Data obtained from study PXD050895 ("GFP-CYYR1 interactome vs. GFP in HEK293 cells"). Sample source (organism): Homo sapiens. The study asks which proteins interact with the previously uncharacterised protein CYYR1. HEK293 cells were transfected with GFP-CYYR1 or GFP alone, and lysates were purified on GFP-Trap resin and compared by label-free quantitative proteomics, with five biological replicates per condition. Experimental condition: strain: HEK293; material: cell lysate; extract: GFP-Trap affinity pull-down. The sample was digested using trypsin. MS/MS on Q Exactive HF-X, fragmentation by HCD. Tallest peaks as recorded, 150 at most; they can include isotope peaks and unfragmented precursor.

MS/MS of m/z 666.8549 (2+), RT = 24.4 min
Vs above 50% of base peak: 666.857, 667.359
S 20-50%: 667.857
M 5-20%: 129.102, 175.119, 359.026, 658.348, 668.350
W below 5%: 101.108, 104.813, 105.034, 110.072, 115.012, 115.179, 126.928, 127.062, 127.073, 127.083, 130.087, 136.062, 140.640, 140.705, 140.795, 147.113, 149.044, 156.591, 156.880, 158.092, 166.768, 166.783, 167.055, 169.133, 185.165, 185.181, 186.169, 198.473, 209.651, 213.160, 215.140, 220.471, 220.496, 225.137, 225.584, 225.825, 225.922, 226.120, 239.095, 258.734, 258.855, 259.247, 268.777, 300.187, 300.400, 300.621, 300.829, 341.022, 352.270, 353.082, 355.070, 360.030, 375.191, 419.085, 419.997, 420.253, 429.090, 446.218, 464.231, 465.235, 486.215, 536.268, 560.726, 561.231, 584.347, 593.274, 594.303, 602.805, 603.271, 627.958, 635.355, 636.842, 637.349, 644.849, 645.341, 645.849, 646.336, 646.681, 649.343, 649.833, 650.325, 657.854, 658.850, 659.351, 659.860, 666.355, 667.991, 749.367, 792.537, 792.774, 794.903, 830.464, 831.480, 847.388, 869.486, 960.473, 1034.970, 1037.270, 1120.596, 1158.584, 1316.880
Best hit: KNLIDRETGMR - 99%
Elemental formula: C54H97N19O18S | Calculated monoisotopic mass: 1331.6980 Da | Cleavages seen: 5 of 10 | Precursor neutral mass: 1331.695 Da | Stretches of unproven order: N2-D5, T8-M10
Interpreted peaks: y1 (175.119); y4 (464.231); y5 (593.274); y6 (749.367); y6^2 (375.191); y10^2 (602.805); b5 (584.347); b7 (869.486); b10 (1158.584); y1-NH3 (158.092); y4-H2O (446.218); y7-NH3 (847.388); y8-NH3 (960.473); y10-NH3^2 (594.303); b2-H2O (225.137); b2-NH3 (226.120); a1 (101.108); p-H2O^2 (657.854); p-NH3^2 (658.348); p^2 (666.857); y4+i (465.235); p-NH3^2+i (658.850); p-NH3^2+2i (659.351); p^2+i (667.359); p^2+2i (667.857)